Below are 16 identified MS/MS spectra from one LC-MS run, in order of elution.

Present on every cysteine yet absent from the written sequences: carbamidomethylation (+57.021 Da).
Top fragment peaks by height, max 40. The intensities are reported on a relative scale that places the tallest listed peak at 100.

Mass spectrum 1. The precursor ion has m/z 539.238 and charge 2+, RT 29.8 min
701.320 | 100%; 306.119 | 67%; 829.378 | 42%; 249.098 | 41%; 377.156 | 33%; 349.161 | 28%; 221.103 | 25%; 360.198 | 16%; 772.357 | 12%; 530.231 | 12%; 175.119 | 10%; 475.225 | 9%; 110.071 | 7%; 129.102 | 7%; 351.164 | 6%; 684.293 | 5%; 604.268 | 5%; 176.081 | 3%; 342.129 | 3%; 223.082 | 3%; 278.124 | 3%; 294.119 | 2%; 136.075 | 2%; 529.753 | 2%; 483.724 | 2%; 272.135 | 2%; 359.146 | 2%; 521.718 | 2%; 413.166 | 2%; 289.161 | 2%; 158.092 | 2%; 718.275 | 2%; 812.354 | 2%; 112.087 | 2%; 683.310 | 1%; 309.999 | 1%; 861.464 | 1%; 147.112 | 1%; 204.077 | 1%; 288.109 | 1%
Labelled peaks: y1 175.12, y2 289.16, y3 360.20, y4 475.23, y5 604.27, y6 701.32, y6(2+) 351.16, y7 772.36, y8 829.38, y9(2+) 483.72, b2 249.10, b3 306.12, b4 377.16, b7 718.28, y1-NH3 158.09, y2-NH3 272.14, y6-H2O 683.31, y6-NH3 684.29, y8-NH3 812.35, b3-H2O 288.11, b4-H2O 359.15, a2 221.10, a3 278.12, a4 349.16, p-H2O(2+) 530.23, PED internal 342.13, APED internal 413.17, immonium H 110.07, immonium R-NH3 112.09
ID: (pyro)-QHGAPEDANR
Posterior probability: 99%

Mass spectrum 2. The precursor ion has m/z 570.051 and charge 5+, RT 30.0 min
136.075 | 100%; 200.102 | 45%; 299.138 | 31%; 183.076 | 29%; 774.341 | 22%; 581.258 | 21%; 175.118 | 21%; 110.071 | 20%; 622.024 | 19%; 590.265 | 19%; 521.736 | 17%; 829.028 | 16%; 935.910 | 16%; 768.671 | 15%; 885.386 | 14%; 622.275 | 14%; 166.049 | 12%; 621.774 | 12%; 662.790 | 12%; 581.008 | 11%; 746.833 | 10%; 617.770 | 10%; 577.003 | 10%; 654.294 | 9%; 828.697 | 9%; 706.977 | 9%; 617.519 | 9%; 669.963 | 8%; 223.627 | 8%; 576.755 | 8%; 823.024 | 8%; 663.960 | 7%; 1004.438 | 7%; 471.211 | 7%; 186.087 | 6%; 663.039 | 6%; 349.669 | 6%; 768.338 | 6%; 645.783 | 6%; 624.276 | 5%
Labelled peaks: y1 175.12, y3(2+) 223.63, y5(2+) 349.67, y8(2+) 471.21, y9(2+) 521.74, y10(2+) 590.27, y11(2+) 654.29, y13(2+) 746.83, y16(2+) 885.39, y17(2+) 935.91, y17(3+) 624.28, y18(2+) 1004.44, y18(3+) 669.96, y21(3+) 774.34, y22(3+) 828.70, b2 200.10, y10-H2O(2+) 581.26, y11-NH3(2+) 645.78, b2-NH3 183.08, GQ internal 186.09, immonium H 110.07, immonium Y 136.08, y22(3+)+i 829.03
ID: AQYYGQQHTGGYGQQHTGGEHDRDR
Posterior probability: 99%

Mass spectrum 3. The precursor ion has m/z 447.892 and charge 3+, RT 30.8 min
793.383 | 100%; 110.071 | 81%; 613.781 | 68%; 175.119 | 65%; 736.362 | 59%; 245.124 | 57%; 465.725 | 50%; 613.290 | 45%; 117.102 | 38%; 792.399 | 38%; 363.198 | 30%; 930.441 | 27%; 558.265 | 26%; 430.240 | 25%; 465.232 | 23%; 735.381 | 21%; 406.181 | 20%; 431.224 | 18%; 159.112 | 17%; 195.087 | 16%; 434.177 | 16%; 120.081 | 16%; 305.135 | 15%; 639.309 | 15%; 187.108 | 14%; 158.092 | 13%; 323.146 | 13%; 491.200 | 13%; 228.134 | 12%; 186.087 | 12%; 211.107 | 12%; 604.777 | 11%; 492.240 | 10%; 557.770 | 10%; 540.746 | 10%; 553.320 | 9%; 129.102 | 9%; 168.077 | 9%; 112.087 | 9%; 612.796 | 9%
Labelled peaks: y1 175.12, y3 363.20, y6 735.38, y7 792.40, y8(2+) 465.23, y10(2+) 557.77, b2 228.13, y1-NH3 158.09, y11-H2O(2+) 612.80, y11-NH3(2+) 613.29, b2-NH3 211.11, GQH internal 323.15, immonium H 110.07, immonium R-NH3 112.09, immonium F 120.08
ID: VQGQHGPFQSTR
Posterior probability: 99%

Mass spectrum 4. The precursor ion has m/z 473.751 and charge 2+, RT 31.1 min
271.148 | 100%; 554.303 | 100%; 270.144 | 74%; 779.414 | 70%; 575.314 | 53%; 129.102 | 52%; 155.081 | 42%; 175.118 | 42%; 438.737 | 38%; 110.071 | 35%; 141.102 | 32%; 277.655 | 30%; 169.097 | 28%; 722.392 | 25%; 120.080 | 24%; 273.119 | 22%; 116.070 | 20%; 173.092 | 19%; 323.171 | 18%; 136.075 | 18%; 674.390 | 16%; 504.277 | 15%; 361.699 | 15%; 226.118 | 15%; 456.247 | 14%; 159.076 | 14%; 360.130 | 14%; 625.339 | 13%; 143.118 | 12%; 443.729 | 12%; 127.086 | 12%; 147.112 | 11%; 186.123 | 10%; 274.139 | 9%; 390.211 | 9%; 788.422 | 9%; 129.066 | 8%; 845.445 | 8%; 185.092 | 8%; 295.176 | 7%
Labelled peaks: y1 175.12, y4 504.28, y5 575.31, y7 788.42, y8 845.45, b2 159.08, b3 273.12
ID: TGNVAETVR
Posterior probability: 99%

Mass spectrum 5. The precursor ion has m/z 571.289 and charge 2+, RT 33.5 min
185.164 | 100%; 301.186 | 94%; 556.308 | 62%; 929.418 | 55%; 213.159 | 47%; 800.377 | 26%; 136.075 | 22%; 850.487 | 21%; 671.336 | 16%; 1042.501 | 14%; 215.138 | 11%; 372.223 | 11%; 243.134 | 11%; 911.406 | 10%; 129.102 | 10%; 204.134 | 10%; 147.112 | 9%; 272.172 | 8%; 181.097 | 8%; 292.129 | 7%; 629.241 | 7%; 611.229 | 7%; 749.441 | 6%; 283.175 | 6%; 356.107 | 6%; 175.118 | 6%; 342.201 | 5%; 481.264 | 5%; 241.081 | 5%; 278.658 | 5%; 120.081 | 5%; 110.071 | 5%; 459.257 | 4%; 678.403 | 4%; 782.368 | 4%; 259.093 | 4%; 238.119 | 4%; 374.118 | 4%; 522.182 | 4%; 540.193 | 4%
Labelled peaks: y1 147.11, y2 204.13, y3 301.19, y4 372.22, y5 459.26, y6 556.31, y6(2+) 278.66, y7 671.34, y8 800.38, y9 929.42, y10 1042.50, b2 213.16, b3 342.20, y1-H2O 129.10, y3-H2O 283.18, y8-H2O 782.37, y9-H2O 911.41, a2 185.16, LE-CO internal 215.14, EE-H2O internal 241.08, LE internal 243.13, EE internal 259.09, EED-H2O internal 356.11, EED internal 374.12
ID: VLEEDPSAPGK
Posterior probability: 99%

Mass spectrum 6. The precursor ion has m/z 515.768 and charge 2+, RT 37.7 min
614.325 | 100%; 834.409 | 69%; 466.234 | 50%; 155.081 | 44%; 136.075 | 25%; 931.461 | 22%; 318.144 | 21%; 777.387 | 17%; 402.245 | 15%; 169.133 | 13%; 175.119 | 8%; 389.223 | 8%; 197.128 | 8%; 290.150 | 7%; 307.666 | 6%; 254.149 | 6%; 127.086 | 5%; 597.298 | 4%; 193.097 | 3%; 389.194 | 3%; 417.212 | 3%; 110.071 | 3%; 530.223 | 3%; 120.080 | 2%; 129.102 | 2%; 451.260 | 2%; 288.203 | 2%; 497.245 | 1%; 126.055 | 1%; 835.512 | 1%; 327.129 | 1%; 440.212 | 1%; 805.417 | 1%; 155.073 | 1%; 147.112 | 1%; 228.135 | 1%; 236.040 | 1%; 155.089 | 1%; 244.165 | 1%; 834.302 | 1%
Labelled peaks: y1 175.12, y2 288.20, y3 402.25, y5 614.33, y5(2+) 307.67, y6 777.39, y6(2+) 389.19, y7 834.41, y8 931.46, y8(2+) 466.23, b2 197.13, b3 254.15, b4 417.21, y5-NH3 597.30, a2 169.13, PG-CO internal 127.09, PG internal 155.08, NI internal 228.14, PGY internal 318.14, PDN internal 327.13, PDNI internal 440.21, PGYPD internal 530.22, immonium Y 136.08
ID: VPGYPDNIR
Posterior probability: 99%

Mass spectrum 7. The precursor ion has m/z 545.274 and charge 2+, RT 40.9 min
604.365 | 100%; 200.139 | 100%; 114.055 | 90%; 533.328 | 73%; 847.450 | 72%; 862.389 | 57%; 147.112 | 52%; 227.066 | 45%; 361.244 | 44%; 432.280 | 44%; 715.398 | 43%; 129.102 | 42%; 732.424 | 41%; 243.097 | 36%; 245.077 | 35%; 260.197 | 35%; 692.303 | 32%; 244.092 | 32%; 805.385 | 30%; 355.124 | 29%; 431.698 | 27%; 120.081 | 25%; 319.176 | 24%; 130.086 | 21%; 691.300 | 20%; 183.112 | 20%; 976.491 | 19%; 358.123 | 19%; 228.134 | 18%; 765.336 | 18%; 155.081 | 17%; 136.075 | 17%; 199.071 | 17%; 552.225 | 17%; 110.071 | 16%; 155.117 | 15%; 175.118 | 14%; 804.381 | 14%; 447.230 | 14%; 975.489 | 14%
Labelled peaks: y1 147.11, y2 260.20, y3 361.24, y4 432.28, y5 533.33, y6 604.37, y7 732.42, y8 847.45, y9 976.49, b1 114.06, b2 243.10, b3 358.12, y1-H2O 129.10, y1-NH3 130.09, y7-NH3 715.40, ED-H2O internal 227.07, DQ internal 244.09, ED internal 245.08
ID: (ac)-AEDQATATLK
Posterior probability: 99%

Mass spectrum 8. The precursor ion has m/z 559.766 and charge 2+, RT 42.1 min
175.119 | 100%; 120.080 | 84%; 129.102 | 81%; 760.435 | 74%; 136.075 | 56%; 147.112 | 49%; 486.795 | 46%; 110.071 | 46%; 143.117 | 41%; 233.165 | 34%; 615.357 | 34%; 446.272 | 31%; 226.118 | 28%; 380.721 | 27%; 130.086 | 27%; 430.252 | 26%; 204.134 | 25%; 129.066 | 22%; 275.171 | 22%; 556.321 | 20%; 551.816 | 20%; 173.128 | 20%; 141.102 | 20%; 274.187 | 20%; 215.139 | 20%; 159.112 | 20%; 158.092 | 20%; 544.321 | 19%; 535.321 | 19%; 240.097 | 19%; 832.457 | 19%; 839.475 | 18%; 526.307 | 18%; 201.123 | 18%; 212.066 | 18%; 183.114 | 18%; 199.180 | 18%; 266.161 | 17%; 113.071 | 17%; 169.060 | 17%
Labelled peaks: y1 175.12, y4 544.32, y5 615.36, y1-NH3 158.09, y4-H2O 526.31
ID: (ac)-MDSQAQLQR
Posterior probability: 90%

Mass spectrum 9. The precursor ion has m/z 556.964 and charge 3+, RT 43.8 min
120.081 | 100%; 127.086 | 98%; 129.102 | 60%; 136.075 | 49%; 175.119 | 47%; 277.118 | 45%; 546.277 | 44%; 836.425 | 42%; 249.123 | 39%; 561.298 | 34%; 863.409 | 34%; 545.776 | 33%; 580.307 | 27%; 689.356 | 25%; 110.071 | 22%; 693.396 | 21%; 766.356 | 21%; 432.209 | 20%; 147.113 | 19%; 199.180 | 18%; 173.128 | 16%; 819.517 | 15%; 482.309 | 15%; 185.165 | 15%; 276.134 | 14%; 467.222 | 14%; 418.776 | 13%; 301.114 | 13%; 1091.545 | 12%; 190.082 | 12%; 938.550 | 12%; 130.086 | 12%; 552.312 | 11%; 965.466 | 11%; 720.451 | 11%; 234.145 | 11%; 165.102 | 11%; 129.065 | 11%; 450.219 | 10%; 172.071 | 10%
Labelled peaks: y1 147.11, y2 234.15, y4 450.22, y8 766.36, y9 863.41, y9(2+) 432.21, b5 580.31, b6 693.40, y1-H2O 129.10, y1-NH3 130.09, a2 199.18, a5 552.31, LDTH internal 467.22, immonium H 110.07
ID: LLDTHLIPSASASESK
Posterior probability: 90%

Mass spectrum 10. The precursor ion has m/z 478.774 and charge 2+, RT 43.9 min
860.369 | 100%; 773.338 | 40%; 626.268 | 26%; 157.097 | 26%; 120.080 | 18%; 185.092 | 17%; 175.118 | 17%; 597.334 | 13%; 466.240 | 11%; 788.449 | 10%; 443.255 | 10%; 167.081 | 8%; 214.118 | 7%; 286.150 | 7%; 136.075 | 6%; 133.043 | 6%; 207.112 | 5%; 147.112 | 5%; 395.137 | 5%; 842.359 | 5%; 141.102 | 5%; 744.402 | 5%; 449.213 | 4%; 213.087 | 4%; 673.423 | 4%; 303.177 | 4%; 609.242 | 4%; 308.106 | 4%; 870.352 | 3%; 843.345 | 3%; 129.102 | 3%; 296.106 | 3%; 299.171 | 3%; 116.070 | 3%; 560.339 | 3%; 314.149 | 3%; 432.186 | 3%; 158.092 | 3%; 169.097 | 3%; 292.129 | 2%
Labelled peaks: y1 147.11, y5 560.34, y6 673.42, y7 788.45, y8(2+) 443.26, b2 169.10, y1-H2O 129.10, a2 141.10
ID: APDLSNVIK
Posterior probability: 90%

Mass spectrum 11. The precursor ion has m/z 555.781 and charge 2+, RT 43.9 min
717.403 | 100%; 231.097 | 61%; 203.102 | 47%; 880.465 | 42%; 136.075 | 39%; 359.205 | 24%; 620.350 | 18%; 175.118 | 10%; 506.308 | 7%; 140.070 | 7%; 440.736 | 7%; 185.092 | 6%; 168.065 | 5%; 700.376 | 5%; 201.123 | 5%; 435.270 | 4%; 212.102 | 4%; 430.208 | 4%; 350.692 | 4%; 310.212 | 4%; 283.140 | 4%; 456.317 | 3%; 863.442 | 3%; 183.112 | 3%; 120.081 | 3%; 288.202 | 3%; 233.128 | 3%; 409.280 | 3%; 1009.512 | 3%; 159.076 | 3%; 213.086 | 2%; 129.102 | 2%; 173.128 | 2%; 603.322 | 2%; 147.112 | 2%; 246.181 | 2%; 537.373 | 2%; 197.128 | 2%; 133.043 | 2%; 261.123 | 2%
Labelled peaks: y1 175.12, y2 288.20, y3 435.27, y4 506.31, y5 620.35, y6 717.40, y6(2+) 359.21, y7 880.47, y7(2+) 440.74, y8 1009.51, b2 231.10, y5-NH3 603.32, y6-NH3 700.38, y6-NH3(2+) 350.69, y7-NH3 863.44, b2-H2O 213.09, a2 203.10, PN internal 212.10, YP-CO internal 233.13, YP internal 261.12, PNA internal 283.14, PNAF internal 430.21, immonium F 120.08, immonium Y 136.08
ID: TEYPNAFIR
Posterior probability: 99%

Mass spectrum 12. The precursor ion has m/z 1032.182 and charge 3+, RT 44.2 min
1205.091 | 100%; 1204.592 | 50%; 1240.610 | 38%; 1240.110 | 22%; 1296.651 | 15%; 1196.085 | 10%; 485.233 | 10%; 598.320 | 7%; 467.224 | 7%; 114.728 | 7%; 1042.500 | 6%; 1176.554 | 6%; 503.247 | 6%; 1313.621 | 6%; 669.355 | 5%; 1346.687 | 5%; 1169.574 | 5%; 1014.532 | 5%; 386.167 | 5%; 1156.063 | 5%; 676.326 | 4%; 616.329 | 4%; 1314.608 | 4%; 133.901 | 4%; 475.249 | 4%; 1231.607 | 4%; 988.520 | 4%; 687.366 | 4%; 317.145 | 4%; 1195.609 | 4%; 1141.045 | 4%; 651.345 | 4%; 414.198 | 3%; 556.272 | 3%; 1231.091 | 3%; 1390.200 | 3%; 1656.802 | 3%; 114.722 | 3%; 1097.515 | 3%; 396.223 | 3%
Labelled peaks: y5 676.33, y10 1176.55, y20(2+) 1042.50, y23(2+) 1156.06, y24(2+) 1204.59, y25(2+) 1240.11, y26(2+) 1296.65, b4 317.15, b6 503.25, b7 616.33, b8 687.37, y24-NH3(2+) 1196.09, y25-NH3(2+) 1231.61, b5-H2O 386.17, b6-H2O 485.23, b7-H2O 598.32, b8-H2O 669.36, a6 475.25, PGGIA internal 396.22, y24(2+)+i 1205.09, y25(2+)+i 1240.61
ID: ASGTSVIAPGGIAASAQSAAIHNATVDRDEEK
Posterior probability: 90%

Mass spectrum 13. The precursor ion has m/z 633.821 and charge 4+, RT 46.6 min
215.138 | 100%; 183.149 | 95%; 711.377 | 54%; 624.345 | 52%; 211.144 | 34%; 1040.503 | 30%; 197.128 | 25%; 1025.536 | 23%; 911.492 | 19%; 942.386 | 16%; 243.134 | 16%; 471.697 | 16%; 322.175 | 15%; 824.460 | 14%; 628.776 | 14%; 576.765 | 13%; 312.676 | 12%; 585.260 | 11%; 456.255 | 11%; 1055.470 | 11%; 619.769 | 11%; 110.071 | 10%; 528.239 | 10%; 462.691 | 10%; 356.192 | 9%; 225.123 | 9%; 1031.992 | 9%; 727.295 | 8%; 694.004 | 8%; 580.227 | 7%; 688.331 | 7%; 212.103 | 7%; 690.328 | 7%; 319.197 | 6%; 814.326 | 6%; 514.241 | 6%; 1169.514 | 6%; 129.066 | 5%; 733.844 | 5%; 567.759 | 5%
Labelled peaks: y3 319.20, y4 456.26, y6 624.35, y6(2+) 312.68, y7 711.38, y7(2+) 356.19, y8 824.46, y9 911.49, y10 1025.54, y19(2+) 1040.50, y19(3+) 694.00, b2 243.13, y19-NH3(2+) 1031.99, b2-H2O 225.12, b3-H2O 322.18, a2 215.14, LP-CO internal 183.15, LP internal 211.14, PN internal 212.10, PNACH internal 580.23, PNACHF internal 727.30, immonium H 110.07
ID: ELPLPNACHFSQINSLSPAHATK
Posterior probability: 90%

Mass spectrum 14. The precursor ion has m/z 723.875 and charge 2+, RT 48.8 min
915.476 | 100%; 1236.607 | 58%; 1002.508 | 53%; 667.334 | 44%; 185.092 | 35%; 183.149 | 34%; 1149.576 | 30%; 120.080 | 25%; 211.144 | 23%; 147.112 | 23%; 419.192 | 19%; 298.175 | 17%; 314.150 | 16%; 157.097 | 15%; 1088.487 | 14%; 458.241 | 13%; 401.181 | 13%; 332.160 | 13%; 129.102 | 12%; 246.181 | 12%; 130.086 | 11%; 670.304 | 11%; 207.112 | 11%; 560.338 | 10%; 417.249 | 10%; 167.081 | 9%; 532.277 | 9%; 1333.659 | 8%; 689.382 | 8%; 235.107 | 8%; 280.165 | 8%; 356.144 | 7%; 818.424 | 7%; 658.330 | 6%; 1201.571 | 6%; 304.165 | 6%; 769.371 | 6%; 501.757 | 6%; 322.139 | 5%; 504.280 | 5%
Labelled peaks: y1 147.11, y2 246.18, y5 560.34, y6 689.38, y7 818.42, y8 915.48, y8(2+) 458.24, y9 1002.51, y9(2+) 501.76, y10 1149.58, y11 1236.61, y12 1333.66, y12(2+) 667.33, b2 211.14, b3 298.18, b5 532.28, b10 1088.49, b11 1201.57, y1-H2O 129.10, y1-NH3 130.09, y12-H2O(2+) 658.33, b3-H2O 280.17, a2 183.15, a5 504.28, PS-CO internal 157.10, PS-H2O internal 167.08, PS internal 185.09, SF-CO internal 207.11, SF internal 235.11, PSF-H2O internal 314.15, SFS internal 322.14, PSF internal 332.16, PEE internal 356.14, PSFS internal 419.19, PEESNL internal 670.30, immonium F 120.08
ID: LPSFSPEESNLVK
Posterior probability: 99%

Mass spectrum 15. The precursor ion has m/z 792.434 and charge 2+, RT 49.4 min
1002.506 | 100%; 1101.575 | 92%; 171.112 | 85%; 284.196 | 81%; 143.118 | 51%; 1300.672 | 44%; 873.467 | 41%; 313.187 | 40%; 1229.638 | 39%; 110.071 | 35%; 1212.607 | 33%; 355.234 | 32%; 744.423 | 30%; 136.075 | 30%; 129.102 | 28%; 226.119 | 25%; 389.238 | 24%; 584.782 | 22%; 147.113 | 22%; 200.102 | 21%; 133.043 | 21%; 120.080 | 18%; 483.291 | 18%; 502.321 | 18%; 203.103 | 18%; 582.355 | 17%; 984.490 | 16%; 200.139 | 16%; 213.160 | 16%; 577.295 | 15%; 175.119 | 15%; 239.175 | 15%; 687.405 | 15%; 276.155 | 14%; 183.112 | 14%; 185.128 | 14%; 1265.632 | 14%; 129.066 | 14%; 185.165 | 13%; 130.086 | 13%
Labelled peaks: y1 147.11, y2 276.16, y3 389.24, y4 502.32, y6 687.41, y7 744.42, y8 873.47, y9 1002.51, y10 1101.58, y11 1229.64, y12 1300.67, b2 171.11, b3 284.20, b4 355.23, b5 483.29, b6 582.36, y1-H2O 129.10, y1-NH3 130.09, y9-H2O 984.49, y11-NH3 1212.61, a2 143.12, LA internal 185.13, VL-CO internal 185.17, AQ internal 200.10, VL internal 213.16, LAQ internal 313.19
ID: AVLAQVEEGNALLEK
Posterior probability: 99%

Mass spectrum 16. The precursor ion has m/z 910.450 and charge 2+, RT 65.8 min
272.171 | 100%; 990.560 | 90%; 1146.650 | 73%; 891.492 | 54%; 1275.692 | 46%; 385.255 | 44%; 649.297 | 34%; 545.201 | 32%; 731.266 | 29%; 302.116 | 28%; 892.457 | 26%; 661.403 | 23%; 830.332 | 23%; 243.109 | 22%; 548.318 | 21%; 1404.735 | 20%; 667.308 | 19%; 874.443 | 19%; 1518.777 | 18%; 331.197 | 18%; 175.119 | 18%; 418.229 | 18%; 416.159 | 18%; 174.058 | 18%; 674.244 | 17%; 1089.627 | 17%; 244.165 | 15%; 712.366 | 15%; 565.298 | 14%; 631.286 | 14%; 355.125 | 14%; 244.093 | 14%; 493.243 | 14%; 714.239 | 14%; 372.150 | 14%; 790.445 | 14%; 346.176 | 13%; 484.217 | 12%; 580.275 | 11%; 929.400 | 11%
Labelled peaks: y1 175.12, y2 272.17, y3 385.26, y4 548.32, y5 661.40, y6 790.45, y7 891.49, y8 990.56, y9 1089.63, y10 1146.65, y11 1275.69, y12 1404.74, y13 1518.78, b1 174.06, b2 302.12, b3 416.16, b4 545.20, b5 674.24, b6 731.27, b7 830.33, b8 929.40, b6-NH3 714.24, QN internal 243.11, NE internal 244.09, QNE internal 372.15
ID: (ac)-MQNEEGVVTELYIPR
Posterior probability: 99%

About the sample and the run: The study tests bulk oilseed protein isolates from rapeseed, cottonseed and soybean as cheap replacements for recombinant albumin in serum-free media for bovine muscle stem cells. The isolates were characterized by shotgun proteomics to relate their protein composition to their function in culture. Sample details: organism: Brassica napus; material: rapeseed protein isolate; extract: alkaline extraction, acid precipitation, soluble at pH 7.2, ultrafiltration 3 kDa. Enzymatic digestion was performed using trypsin. Peptides were fragmented with HCD and the spectra were recorded on Orbitrap Exploris 480.